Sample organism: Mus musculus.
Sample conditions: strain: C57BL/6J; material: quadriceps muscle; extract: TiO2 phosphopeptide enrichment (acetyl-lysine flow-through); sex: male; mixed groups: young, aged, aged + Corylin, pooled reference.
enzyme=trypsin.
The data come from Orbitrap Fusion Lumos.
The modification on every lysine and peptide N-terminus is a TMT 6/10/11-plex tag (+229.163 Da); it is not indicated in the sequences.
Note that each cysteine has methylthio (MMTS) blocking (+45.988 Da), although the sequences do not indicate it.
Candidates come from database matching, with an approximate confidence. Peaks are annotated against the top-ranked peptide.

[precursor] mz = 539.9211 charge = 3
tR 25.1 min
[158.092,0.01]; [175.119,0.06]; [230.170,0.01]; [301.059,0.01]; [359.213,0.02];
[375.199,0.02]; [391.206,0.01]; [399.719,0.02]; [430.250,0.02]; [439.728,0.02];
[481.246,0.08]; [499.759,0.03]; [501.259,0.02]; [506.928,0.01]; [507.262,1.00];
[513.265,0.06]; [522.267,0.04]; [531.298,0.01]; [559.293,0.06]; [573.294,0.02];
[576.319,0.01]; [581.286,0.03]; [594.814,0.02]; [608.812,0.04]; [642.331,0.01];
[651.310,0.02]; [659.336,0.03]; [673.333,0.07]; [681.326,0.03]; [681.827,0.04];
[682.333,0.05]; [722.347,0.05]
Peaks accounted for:
175.119  y1 +R
375.199  y3 +AE
522.267  y4 +F
651.310  y5 +E
722.347  y6 +A
439.728  y7 2+ +R
359.213  b1 +E
430.250  b2 +A
559.293  b3 +E
158.092  y1-NH3
481.246  y8-H3PO4 2+
581.286  y10-H3PO4 2+
642.331  b4-H3PO4
399.719  b5-H3PO4 2+
499.759  b7-H3PO4 2+
573.294  b8-H3PO4 2+
608.812  b9-H3PO4 2+
673.333  b10-H3PO4 2+
531.298  a3
507.262  p-H3PO4 3+
230.170  cleaved tag
Candidate: EAET[Phospho]RAEFAER (high)
PTMs: phosphorylation on T4
Precursor mass error: +1.0 ppm
Matched intensity: 85%
Bond coverage: 9 of 10
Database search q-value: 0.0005
Residues the ladder does not order: A9-E10